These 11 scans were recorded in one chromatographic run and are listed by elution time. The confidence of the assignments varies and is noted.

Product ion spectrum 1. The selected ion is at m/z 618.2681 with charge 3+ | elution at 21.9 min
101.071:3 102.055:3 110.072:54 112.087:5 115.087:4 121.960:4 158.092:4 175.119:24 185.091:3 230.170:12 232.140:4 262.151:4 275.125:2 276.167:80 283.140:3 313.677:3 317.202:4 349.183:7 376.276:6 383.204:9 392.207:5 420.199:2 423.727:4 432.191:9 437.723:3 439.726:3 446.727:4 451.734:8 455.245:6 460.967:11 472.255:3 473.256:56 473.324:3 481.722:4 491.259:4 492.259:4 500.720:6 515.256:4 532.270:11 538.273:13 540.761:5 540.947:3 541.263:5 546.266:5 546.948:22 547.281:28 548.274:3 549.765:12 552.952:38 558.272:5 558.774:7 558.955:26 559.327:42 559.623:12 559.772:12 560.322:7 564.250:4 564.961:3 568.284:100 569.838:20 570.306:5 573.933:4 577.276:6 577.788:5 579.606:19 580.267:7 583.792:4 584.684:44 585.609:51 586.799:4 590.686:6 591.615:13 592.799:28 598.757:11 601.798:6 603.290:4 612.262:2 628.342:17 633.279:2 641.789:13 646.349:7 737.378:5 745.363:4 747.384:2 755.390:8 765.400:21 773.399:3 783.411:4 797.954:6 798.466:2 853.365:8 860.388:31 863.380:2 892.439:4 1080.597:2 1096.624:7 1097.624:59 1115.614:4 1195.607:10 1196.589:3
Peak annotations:
* 175.119 = y1
* 262.151 = y2
* 349.183 = y3
* 559.327 = y5
* 863.380 = y7
* 432.191 = y7 2+
* 500.720 = y8 2+
* 641.789 = y11 2+
* 317.202 = b1
* 853.365 = b6
* 564.250 = b8 2+
* 158.092 = y1-NH3
* 628.342 = y6-H3PO4
* 765.400 = y7-H3PO4
* 383.204 = y7-H3PO4 2+
* 451.734 = y8-H3PO4 2+
* 592.799 = y11-H3PO4 2+
* 633.279 = y11-NH3 2+
* 473.256 = b3-H3PO4
* 570.306 = b4-H3PO4
* 755.390 = b6-H3PO4
* 892.439 = b7-H3PO4
* 446.727 = b7-H3PO4 2+
* 515.256 = b8-H3PO4 2+
* 598.757 = b9-H3PO4 2+
* 585.609 = parent-H3PO4 3+
* 612.262 = parent-H2O 3+
* 283.140 = PGQ internal
* 420.199 = PGQH internal
* 101.071 = Q immonium
* 110.072 = H immonium
* 112.087 = R-NH3 immonium
* 230.170 = intact tag
Candidate: (+229.16)-SSS(+79.97)PGQHHS(+79.97)PLSSR
Confidence: 90%
Could also be: (+229.16)-SS(+79.97)SPGQHHS(+79.97)PLSSR (5%)
The fragments leave the site open.
Backbone bonds with an ion: 9 of 13
Protein's organism: Mus musculus

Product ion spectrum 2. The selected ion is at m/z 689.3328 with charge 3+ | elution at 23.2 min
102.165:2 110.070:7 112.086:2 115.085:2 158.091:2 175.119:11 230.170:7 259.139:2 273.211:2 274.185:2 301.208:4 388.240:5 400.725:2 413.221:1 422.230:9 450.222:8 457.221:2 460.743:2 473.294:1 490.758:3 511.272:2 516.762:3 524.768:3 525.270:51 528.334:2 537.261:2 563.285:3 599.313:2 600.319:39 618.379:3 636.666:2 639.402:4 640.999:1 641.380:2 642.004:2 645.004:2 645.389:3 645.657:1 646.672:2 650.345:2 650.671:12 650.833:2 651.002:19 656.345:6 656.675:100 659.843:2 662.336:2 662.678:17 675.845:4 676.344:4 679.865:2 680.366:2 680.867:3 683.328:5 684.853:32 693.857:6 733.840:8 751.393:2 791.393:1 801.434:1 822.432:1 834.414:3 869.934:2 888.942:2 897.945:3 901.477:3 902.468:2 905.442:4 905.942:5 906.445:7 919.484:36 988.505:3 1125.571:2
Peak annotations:
* 175.119 = y1
* 537.261 = y5
* 650.345 = y6
* 751.393 = y7
* 822.432 = y8
* 919.484 = y9
* 733.840 = y13 2+
* 301.208 = b1
* 388.240 = b2
* 600.319 = b4
* 422.230 = b6 2+
* 490.758 = b7 2+
* 158.091 = y1-NH3
* 259.139 = y2-NH3
* 901.477 = y9-H2O
* 988.505 = y10-H3PO4
* 1125.571 = y11-H3PO4
* 563.285 = y11-H3PO4 2+
* 684.853 = y13-H3PO4 2+
* 834.414 = y16-H3PO4 2+
* 413.221 = b6-H2O 2+
* 525.270 = b8-H3PO4 2+
* 659.843 = b11-H3PO4 2+
* 273.211 = a1
* 656.675 = parent-H3PO4 3+
* 683.328 = parent-H2O 3+
* 110.070 = H immonium
* 112.086 = R-NH3 immonium
* 230.170 = intact tag
Candidate: (+229.16)-ASPDSRHS(+79.97)PATISSSTR
Confidence: 99%
Backbone bonds with an ion: 11 of 16
Protein's organism: Mus musculus

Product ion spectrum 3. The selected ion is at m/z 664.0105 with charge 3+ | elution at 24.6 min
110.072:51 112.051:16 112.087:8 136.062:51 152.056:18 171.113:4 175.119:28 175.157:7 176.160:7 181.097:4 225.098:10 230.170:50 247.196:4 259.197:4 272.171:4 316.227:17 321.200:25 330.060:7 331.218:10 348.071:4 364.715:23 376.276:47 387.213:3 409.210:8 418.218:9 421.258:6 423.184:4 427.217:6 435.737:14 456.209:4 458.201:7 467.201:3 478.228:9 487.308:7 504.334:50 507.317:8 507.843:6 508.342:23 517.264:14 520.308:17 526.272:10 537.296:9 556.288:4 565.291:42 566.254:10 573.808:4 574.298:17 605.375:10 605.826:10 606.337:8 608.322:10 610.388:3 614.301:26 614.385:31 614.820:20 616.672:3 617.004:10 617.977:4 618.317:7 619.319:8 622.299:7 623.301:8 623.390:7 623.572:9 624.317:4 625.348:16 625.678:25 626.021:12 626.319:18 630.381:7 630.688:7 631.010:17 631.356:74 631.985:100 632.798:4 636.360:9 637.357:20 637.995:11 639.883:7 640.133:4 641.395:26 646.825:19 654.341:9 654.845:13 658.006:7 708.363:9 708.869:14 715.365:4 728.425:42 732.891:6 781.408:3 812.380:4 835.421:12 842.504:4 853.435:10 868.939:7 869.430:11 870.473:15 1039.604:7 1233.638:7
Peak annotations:
* 376.276 = y1
* 504.334 = y2
* 641.395 = y3
* 321.200 = y3 2+
* 728.425 = y4
* 364.715 = y4 2+
* 421.258 = y5 2+
* 1039.604 = y7
* 520.308 = y7 2+
* 331.218 = b1
* 487.308 = y2-NH3
* 537.296 = b3-H3PO4
* 853.435 = b7-H3PO4
* 467.201 = b7-H2O 2+
* 526.272 = b9-H3PO4 2+
* 566.254 = b9-H2O 2+
* 631.356 = parent-H3PO4 3+
* 658.006 = parent-H2O 3+
* 110.072 = H immonium
* 230.170 = intact tag
Candidate: (+229.16)-THS(+79.97)AGTSPTISHQK(+229.16)
Confidence: 85%
Could also be: (+229.16)-THSAGTS(+79.97)PTISHQK(+229.16) (10%)
The fragments leave the site open.
Backbone bonds with an ion: 7 of 13
Protein's organism: Mus musculus

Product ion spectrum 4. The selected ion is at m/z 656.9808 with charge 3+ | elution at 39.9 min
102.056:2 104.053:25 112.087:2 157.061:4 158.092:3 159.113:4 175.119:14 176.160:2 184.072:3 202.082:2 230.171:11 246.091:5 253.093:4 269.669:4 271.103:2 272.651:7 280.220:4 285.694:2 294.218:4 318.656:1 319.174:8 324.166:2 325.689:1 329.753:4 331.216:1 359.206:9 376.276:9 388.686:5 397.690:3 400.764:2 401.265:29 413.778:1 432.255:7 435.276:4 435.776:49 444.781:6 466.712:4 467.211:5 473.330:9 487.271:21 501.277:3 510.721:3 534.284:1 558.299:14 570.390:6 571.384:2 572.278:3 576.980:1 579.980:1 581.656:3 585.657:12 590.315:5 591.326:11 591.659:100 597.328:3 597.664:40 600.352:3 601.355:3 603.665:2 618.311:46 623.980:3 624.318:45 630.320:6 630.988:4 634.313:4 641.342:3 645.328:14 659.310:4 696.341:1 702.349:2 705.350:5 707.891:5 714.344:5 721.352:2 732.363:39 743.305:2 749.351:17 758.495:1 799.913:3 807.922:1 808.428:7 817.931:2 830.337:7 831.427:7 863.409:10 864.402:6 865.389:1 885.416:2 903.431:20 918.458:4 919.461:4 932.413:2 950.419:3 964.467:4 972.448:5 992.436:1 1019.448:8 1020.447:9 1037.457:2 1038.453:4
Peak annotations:
* 175.119 = y1
* 359.206 = y3
* 294.218 = b1 2+
* 401.265 = b3 2+
* 158.092 = y1-NH3
* 572.278 = y6-H3PO4
* 659.310 = y7-H3PO4
* 903.431 = y9-H3PO4
* 435.776 = b4-H3PO4 2+
* 601.355 = b7-H3PO4 2+
* 641.342 = b7-H2O 2+
* 624.318 = parent-H3PO4 3+
* 112.087 = R-NH3 immonium
* 230.171 = intact tag
Candidate: (+229.16)-K(+229.16)VDS(+79.97)PFSSGS(+79.97)PSR
Confidence: 60%
Could also be: (+229.16)-K(+229.16)VDS(+79.97)PFSS(+79.97)GSPSR (25%); (+229.16)-K(+229.16)VDS(+79.97)PFS(+79.97)SGSPSR (10%)
The fragments leave the site open.
Protein's organism: Mus musculus

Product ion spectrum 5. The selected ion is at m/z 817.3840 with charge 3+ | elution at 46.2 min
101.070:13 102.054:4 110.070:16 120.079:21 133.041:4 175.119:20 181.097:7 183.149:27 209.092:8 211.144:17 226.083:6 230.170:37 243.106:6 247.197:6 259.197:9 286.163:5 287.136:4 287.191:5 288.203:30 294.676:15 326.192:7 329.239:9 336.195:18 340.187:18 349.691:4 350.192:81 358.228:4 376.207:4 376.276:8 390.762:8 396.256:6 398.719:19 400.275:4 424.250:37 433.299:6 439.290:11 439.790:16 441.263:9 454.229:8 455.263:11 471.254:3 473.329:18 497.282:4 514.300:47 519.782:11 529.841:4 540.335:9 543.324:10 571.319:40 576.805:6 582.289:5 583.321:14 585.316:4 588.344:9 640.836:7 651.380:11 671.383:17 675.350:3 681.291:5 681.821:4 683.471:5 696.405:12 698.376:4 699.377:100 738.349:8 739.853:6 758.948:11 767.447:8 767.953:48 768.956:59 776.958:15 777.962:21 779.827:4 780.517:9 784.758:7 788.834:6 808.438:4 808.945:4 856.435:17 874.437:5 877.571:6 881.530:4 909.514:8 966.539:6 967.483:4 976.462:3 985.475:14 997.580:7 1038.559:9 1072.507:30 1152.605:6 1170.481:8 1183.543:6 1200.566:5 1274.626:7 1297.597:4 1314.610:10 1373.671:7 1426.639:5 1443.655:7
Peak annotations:
* 175.119 = y1
* 288.203 = y2
* 514.300 = y4
* 681.291 = y5
* 1170.481 = y9
* 287.191 = b1
* 424.250 = b2
* 571.319 = b3
* 286.163 = b3 2+
* 699.377 = b4
* 350.192 = b4 2+
* 398.719 = b5 2+
* 909.514 = b6
* 455.263 = b6 2+
* 1038.559 = b7
* 519.782 = b7 2+
* 1152.605 = b8
* 576.805 = b8 2+
* 640.836 = b9 2+
* 583.321 = y5-H3PO4
* 696.405 = y6-H3PO4
* 856.435 = y7-H3PO4
* 985.475 = y8-H3PO4
* 1072.507 = y9-H3PO4
* 1200.566 = y10-H3PO4
* 1314.610 = y11-H3PO4
* 1443.655 = y12-H3PO4
* 675.350 = b10-H2O 2+
* 259.197 = a1
* 396.256 = a2
* 543.324 = a3
* 671.383 = a4
* 183.149 = PL-CO internal
* 211.144 = PL internal
* 340.187 = PLE internal
* 454.229 = PLEN internal
* 582.289 = PLENQ internal
* 101.070 = Q immonium
* 102.054 = E immonium
* 110.070 = H immonium
* 120.079 = F immonium
* 133.041 = C(cam) immonium
* 230.170 = intact tag
Candidate: (+229.16)-GHFQPLENQSEC(+57.02)LS(+79.97)PELR
Confidence: 99%
Backbone bonds with an ion: 13 of 17
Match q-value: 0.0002

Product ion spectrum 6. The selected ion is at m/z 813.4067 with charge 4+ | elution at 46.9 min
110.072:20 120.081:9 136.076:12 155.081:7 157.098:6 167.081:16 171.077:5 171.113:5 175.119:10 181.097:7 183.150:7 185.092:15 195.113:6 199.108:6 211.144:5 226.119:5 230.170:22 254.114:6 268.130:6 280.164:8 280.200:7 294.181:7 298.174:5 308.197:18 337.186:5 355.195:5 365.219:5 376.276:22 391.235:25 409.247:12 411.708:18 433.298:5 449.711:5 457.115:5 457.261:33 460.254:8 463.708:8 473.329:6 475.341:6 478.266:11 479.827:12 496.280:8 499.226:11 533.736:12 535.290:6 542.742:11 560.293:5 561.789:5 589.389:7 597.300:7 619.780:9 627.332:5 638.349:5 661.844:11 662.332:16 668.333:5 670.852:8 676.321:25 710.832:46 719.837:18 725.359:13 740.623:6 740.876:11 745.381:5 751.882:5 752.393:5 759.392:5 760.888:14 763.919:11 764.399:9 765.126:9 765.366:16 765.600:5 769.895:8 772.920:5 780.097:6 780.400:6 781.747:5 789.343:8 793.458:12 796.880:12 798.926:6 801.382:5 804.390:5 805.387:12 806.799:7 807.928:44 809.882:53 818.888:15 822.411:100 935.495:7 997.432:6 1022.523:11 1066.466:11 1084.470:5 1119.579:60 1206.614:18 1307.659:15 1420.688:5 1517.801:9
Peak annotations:
* 175.119 = y1
* 597.300 = y5
* 668.333 = y6
* 725.359 = y7
* 822.411 = y8
* 411.708 = y8 2+
* 935.495 = y9
* 1022.523 = y10
* 1119.579 = y11
* 560.293 = y11 2+
* 1206.614 = y12
* 1307.659 = y13
* 1517.801 = y15
* 807.928 = y16 2+
* 789.343 = b5
* 463.708 = b6 2+
* 499.226 = b7 2+
* 1084.470 = b8
* 542.742 = b8 2+
* 619.780 = b10 2+
* 676.321 = b11 2+
* 719.837 = b12 2+
* 818.888 = b14 2+
* 805.387 = y8-NH3
* 798.926 = y16-H2O 2+
* 457.261 = b3-H3PO4
* 1066.466 = b8-H2O
* 533.736 = b8-H2O 2+
* 627.332 = b11-H3PO4 2+
* 670.852 = b12-H3PO4 2+
* 710.832 = b12-H2O 2+
* 769.895 = b14-H3PO4 2+
* 809.882 = b14-H2O 2+
* 155.081 = PG internal
* 157.098 = SP-CO internal
* 167.081 = SP-H2O internal
* 171.113 = GL internal
* 181.097 = PT-H2O internal
* 183.150 = PL-CO internal
* 185.092 = SP internal
* 195.113 = PP internal
* 199.108 = PT internal
* 211.144 = PL internal
* 226.119 = PGA internal
* 280.164 = LSP-H2O internal
* 298.174 = LSP internal
* 308.197 = PPL internal
* 355.195 = SPGL internal
* 409.247 = TPPL internal
* 496.280 = PPLTS internal
* 110.072 = H immonium
* 120.081 = F immonium
* 230.170 = intact tag
Candidate: (+229.16)-ASS(+79.97)PHHASPGLSPTPPLTSPSLPGASTFSR
Confidence: 80%
Could also be: (+229.16)-AS(+79.97)SPHHASPGLSPTPPLTSPSLPGASTFSR (20%)
The fragments leave the site open.
Protein's organism: Mus musculus

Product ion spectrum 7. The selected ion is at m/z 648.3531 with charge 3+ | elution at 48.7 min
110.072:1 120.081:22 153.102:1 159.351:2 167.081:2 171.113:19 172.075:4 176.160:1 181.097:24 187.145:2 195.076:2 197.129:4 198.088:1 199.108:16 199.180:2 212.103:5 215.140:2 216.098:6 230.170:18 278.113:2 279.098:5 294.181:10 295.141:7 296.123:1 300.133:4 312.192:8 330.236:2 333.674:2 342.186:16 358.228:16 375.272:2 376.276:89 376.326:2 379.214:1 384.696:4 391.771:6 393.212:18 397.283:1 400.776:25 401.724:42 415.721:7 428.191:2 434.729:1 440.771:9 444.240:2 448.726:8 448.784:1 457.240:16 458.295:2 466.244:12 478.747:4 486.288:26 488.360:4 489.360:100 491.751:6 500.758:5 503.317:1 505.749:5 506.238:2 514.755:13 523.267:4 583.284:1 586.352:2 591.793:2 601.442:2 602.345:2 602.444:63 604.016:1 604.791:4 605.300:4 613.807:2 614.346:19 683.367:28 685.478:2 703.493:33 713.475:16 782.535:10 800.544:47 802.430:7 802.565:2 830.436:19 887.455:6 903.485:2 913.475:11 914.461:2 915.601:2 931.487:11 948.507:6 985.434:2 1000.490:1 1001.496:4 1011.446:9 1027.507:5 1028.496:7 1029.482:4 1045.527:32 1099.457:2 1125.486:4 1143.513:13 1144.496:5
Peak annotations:
* 376.276 = y1
* 489.360 = y2
* 602.444 = y3
* 703.493 = y4
* 800.544 = y5
* 400.776 = y5 2+
* 358.228 = b1
* 486.288 = b2
* 614.346 = b3
* 1143.513 = b7
* 685.478 = y4-H2O
* 782.535 = y5-H2O
* 391.771 = y5-H2O 2+
* 683.367 = b4-H3PO4
* 830.436 = b5-H3PO4
* 931.487 = b6-H3PO4
* 1011.446 = b6-H2O
* 1045.527 = b7-H3PO4
* 1125.486 = b7-H2O
* 330.236 = a1
* 458.295 = a2
* 586.352 = a3
* 171.113 = PT-CO internal
* 181.097 = PT-H2O internal
* 187.145 = TL-CO internal
* 197.129 = TL-H2O internal
* 198.088 = TN-H2O internal
* 199.108 = PT internal
* 212.103 = NP internal
* 215.140 = TL internal
* 216.098 = TN internal
* 294.181 = PTL-H2O internal
* 312.192 = PTL internal
* 120.081 = F immonium
* 230.170 = intact tag
Candidate: (+229.16)-QQQS(+79.97)FTNPTLIK(+229.16)
Confidence: 99%
Backbone bonds with an ion: 8 of 11
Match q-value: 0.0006
Protein's organism: Mus musculus

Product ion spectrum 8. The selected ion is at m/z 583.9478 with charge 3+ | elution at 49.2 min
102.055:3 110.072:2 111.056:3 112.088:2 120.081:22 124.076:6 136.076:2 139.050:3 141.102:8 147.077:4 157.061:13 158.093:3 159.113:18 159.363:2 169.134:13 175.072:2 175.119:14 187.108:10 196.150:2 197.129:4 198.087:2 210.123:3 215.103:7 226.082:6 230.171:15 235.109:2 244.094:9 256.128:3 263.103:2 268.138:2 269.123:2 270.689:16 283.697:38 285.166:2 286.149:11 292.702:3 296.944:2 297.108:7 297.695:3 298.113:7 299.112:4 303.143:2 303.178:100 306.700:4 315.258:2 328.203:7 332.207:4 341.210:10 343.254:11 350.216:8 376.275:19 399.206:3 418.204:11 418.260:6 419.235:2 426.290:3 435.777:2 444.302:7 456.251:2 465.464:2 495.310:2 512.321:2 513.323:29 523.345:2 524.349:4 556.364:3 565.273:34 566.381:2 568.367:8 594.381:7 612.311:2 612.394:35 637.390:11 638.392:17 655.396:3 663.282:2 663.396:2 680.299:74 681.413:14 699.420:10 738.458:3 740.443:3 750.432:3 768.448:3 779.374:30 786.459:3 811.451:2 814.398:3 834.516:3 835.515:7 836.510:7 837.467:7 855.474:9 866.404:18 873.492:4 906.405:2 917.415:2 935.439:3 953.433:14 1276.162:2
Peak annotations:
* 175.119 = y1
* 303.178 = y2
* 418.204 = y3
* 565.273 = y4
* 680.299 = y5
* 779.374 = y6
* 866.404 = y7
* 953.433 = y8
* 343.254 = b1
* 444.302 = b2
* 158.093 = y1-NH3
* 285.166 = y2-H2O
* 286.149 = y2-NH3
* 426.290 = b2-H2O
* 513.323 = b3-H3PO4
* 612.394 = b4-H3PO4
* 699.420 = b5-H3PO4
* 786.459 = b6-H3PO4
* 873.492 = b7-H3PO4
* 315.258 = a1
* 147.077 = SS-CO internal
* 157.061 = SS-H2O internal
* 159.113 = VS-CO internal
* 175.072 = SS internal
* 187.108 = VS internal
* 215.103 = VD internal
* 235.109 = DF-CO internal
* 244.094 = DQ internal
* 263.103 = DF internal
* 112.088 = R-NH3 immonium
* 120.081 = F immonium
* 230.171 = intact tag
Candidate: (+229.16)-LTS(+79.97)VSSSVDFDQR
Confidence: 98%
Backbone bonds with an ion: 10 of 12
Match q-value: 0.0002
Protein's organism: Mus musculus

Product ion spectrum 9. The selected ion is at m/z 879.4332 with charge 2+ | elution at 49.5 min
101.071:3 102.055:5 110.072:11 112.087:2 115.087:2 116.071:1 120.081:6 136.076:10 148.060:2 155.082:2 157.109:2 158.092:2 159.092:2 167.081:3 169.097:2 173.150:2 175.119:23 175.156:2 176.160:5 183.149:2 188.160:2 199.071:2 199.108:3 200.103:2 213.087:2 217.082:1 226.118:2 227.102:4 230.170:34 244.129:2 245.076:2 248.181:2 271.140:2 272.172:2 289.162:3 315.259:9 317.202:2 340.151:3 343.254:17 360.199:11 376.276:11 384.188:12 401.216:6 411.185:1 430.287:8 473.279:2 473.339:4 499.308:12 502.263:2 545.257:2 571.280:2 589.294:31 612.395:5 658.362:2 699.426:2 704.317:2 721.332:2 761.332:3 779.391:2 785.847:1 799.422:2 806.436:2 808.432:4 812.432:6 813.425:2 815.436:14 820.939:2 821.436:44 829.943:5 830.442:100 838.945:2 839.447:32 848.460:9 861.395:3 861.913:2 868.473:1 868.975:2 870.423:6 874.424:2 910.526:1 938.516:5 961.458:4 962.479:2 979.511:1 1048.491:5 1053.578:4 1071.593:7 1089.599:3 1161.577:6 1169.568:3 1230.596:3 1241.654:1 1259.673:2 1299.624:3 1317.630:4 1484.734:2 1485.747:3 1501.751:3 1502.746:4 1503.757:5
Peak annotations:
* 175.119 = y1
* 401.216 = y3
* 502.263 = y4
* 589.294 = y5
* 704.317 = y6
* 761.332 = y7
* 874.424 = y8
* 961.458 = y9
* 1048.491 = y10
* 1161.577 = y11
* 343.254 = b1
* 430.287 = b2
* 1169.568 = b9
* 157.109 = y1-H2O
* 158.092 = y1-NH3
* 384.188 = y3-NH3
* 571.280 = y5-H2O
* 1230.596 = y12-H3PO4
* 1317.630 = y13-H3PO4
* 499.308 = b3-H3PO4
* 612.395 = b4-H3PO4
* 699.426 = b5-H3PO4
* 779.391 = b5-H2O
* 979.511 = b7-H2O
* 1071.593 = b9-H3PO4
* 1259.673 = b11-H3PO4
* 1485.747 = b13-H3PO4
* 315.259 = a1
* 830.442 = parent-H3PO4 2+
* 870.423 = parent-H2O 2+
* 199.108 = TP internal
* 227.102 = PE internal
* 102.055 = E immonium
* 112.087 = R-NH3 immonium
* 230.170 = intact tag
Candidate: (+229.16)-LSS(+79.97)LSSLGDSTPER
Confidence: 99%
Backbone bonds with an ion: 12 of 13
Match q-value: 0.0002
Protein's organism: Mus musculus

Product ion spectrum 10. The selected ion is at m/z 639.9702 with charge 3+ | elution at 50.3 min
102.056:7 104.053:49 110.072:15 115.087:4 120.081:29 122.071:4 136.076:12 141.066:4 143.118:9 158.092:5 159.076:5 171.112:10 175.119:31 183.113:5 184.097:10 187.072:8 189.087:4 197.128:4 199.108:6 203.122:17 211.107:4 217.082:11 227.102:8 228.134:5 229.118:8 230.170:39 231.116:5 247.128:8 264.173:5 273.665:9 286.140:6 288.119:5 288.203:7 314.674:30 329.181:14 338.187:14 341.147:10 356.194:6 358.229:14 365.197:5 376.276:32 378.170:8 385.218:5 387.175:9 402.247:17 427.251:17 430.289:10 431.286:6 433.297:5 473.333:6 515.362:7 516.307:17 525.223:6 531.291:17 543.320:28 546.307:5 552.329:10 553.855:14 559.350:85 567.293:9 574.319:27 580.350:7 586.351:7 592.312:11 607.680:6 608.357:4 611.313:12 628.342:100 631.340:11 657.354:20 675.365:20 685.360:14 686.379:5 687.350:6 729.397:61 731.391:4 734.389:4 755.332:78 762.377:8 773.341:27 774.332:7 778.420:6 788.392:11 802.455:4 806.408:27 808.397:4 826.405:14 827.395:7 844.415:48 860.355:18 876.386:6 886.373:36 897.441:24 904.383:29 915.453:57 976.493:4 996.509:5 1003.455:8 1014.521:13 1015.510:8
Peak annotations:
* 175.119 = y1
* 288.203 = y2
* 402.247 = y3
* 531.291 = y4
* 628.342 = y5
* 314.674 = y5 2+
* 365.197 = y6 2+
* 844.415 = y7
* 915.453 = y8
* 1014.521 = y9
* 358.229 = b1
* 525.223 = b2
* 773.341 = b4
* 904.383 = b5
* 1003.455 = b6
* 158.092 = y1-NH3
* 385.218 = y3-NH3
* 611.313 = y5-NH3
* 356.194 = y6-H2O 2+
* 826.405 = y7-H2O
* 827.395 = y7-NH3
* 897.441 = y8-H2O
* 996.509 = y9-H2O
* 427.251 = b2-H3PO4
* 574.319 = b3-H3PO4
* 675.365 = b4-H3PO4
* 755.332 = b4-H2O
* 806.408 = b5-H3PO4
* 886.373 = b5-H2O
* 876.386 = a5
* 143.118 = VA-CO internal
* 159.076 = AD-CO internal
* 171.112 = VA internal
* 187.072 = AD internal
* 189.087 = DT-CO internal
* 199.108 = TP internal
* 203.122 = MV-CO internal
* 217.082 = DT internal
* 227.102 = PE internal
* 228.134 = NL internal
* 231.116 = MV internal
* 286.140 = VAD internal
* 288.119 = ADT internal
* 341.147 = PEN internal
* 102.056 = E immonium
* 104.053 = M immonium
* 120.081 = F immonium
* 230.170 = intact tag
Candidate: (+229.16)-QS(+79.97)FTMVADTPENLR
Confidence: 99%
Backbone bonds with an ion: 12 of 13
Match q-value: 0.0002
Protein's organism: Mus musculus

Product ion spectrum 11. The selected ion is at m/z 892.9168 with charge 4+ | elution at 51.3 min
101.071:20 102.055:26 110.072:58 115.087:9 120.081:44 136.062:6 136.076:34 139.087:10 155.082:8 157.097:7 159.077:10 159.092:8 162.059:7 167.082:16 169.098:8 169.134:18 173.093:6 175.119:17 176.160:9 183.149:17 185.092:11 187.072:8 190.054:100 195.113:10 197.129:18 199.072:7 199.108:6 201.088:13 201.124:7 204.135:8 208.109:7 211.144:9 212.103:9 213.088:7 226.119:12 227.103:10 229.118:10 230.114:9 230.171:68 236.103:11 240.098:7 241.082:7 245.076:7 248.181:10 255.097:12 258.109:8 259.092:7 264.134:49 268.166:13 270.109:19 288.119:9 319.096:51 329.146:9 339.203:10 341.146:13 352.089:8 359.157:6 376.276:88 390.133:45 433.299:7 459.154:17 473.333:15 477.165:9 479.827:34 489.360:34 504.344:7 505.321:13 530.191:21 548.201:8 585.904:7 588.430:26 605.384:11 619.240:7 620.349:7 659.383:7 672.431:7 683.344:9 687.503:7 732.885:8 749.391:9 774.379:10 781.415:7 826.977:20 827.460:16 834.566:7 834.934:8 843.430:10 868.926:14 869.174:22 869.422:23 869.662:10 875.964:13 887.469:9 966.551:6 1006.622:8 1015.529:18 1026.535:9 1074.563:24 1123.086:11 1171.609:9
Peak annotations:
* 376.276 = y1
* 489.360 = y2
* 588.430 = y3
* 687.503 = y4
* 834.566 = y5
* 1006.622 = y7
* 834.934 = y12 2+
* 1074.563 = y17 2+
* 1123.086 = y18 2+
* 1171.609 = y19 2+
* 781.415 = y19 3+
* 190.054 = b1
* 319.096 = b2
* 390.133 = b3
* 477.165 = b4
* 548.201 = b5
* 619.240 = b6
* 255.097 = b2-CH4SO
* 459.154 = b4-H2O
* 530.191 = b5-H2O
* 162.059 = a1
* 212.103 = ASA-H2O internal
* 230.114 = ASA internal
* 268.166 = PLG internal
* 270.109 = EAS-H2O internal
* 288.119 = EAS internal
* 329.146 = AEQ internal
* 352.089 = PSS(+79.97) internal
* 359.157 = EASA internal
* 101.071 = Q immonium
* 102.055 = E immonium
* 110.072 = H immonium
* 120.081 = F immonium
* 230.171 = intact tag
Candidate: (+42.01)-M(+15.99)EASAAEQPSS(+79.97)PPPPLGDHC(+57.02)IHDGDFVVLK(+229.16)
Confidence: 80%
Could also be: (+42.01)-M(+15.99)EASAAEQPS(+79.97)SPPPPLGDHC(+57.02)IHDGDFVVLK(+229.16) (20%)
The fragments leave the site open.
Protein's organism: Mus musculus

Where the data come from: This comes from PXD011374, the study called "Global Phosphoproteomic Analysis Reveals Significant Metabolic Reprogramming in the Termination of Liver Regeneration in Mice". Origin (species): Mus musculus. Conditions of this sample: material: liver; extract: phosphopeptides (IMAC enrichment). Protease used: trypsin. MS2 spectra: HCD, acquired on Q Exactive Plus.